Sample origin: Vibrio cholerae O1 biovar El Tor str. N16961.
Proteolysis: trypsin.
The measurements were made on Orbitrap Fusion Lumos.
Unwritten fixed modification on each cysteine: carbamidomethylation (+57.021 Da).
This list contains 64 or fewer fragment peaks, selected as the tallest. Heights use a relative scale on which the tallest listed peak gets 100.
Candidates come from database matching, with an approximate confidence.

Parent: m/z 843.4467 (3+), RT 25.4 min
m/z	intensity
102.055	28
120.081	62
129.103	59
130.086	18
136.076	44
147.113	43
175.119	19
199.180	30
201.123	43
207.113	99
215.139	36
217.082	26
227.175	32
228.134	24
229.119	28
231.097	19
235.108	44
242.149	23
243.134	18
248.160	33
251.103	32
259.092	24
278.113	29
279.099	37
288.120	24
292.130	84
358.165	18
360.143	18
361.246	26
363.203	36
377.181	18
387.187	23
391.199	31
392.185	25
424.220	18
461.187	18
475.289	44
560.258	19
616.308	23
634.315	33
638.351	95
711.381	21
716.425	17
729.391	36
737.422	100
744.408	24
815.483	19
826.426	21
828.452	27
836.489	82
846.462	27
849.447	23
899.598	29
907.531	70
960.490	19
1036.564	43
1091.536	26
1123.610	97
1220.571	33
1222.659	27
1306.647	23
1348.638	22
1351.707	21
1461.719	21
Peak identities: 147.113 (y1 +K), 248.160 (y2 +T), 361.246 (y3 +L), 475.289 (y4 +N), 638.351 (y5 +Y), 737.422 (y6 +V), 836.489 (y7 +V), 907.531 (y8 +A), 1036.564 (y9 +E), 1123.610 (y10 +S), 1222.659 (y11 +V), 1351.707 (y12 +E), 235.108 (b2 +SF), 292.130 (b3 +G), 391.199 (b4 +V), 634.315 (b7 +AAT), 846.462 (b9 +LV), 1306.647 (b13), 129.103 (y1-H2O), 130.086 (y1-NH3), 616.308 (b7-H2O), 729.391 (b8-H2O), 828.452 (b9-H2O), 207.113 (a2), 363.203 (a4), 201.123 (int VT), 215.139 (int TL), 217.082 (int SE), 228.134 (int NL), 229.119 (int EV), 231.097 (int TE), 242.149 (int VAA), 259.092 (int EE), 278.113 (int YN), 288.120 (int SEA), 360.143 (int TEE), 377.181 (int VYN), 387.187 (int VSEA), 461.187 (int TTEE), 102.055 (imm E), 120.081 (imm F), 136.076 (imm Y)
Interpretation: SFGVAATLVTTEEVSEAVVYNLTK
Confidence: firm
Mods: none
Molecular formula: C113H182N26O39
Precursor error: +4.9 ppm
Intensity explained: 77%
Source protein: Immunogenic protein (VC_0430, Q9KUT5)
Protein's organism: Vibrio cholerae
Precursor neutral mass: 2527.318 Da
Stretches of unproven order: S1-F2, A5-T7, L8-V9, T10-E12